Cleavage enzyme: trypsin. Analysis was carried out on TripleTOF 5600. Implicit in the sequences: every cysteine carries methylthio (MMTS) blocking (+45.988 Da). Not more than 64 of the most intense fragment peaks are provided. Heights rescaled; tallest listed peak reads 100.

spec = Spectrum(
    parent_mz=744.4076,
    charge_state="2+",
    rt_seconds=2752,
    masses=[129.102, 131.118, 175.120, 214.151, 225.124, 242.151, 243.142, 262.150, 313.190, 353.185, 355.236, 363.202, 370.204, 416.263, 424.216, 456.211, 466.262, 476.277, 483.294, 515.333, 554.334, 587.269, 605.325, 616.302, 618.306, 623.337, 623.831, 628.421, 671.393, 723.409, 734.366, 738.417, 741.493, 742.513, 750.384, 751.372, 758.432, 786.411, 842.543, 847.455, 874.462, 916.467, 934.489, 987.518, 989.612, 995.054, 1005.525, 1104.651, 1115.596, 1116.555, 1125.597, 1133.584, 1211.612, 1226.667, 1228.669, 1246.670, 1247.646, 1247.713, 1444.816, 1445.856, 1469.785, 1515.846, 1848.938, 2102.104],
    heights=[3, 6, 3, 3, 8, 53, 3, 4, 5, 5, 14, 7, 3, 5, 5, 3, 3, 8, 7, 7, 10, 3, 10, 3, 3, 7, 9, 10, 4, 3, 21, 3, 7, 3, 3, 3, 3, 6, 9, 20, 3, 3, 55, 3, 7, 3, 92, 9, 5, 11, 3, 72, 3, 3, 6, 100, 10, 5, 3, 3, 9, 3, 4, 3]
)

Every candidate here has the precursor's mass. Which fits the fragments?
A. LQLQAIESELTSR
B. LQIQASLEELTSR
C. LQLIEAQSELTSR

B.

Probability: 99%
Annotated peaks: 175.120 [y1], 214.151 [a2], 225.124 [b2-NH3], 242.151 [b2], 262.150 [y2], 313.190 [internal-IQA], 355.236 [b3], 363.202 [y3], 370.204 [internal-QIQ], 466.262 [b4-NH3], 476.277 [y4], 483.294 [b4], 554.334 [b5], 605.325 [y5], 623.831 [y11++], 734.366 [y6], 847.455 [y7], 916.467 [y8-H2O], 934.489 [y8], 987.518 [y9-H2O], 1005.525 [y9], 1116.555 [y10-NH3], 1125.597 [b10], 1133.584 [y10], 1226.667 [b11], 1228.669 [y11-H2O], 1246.670 [y11]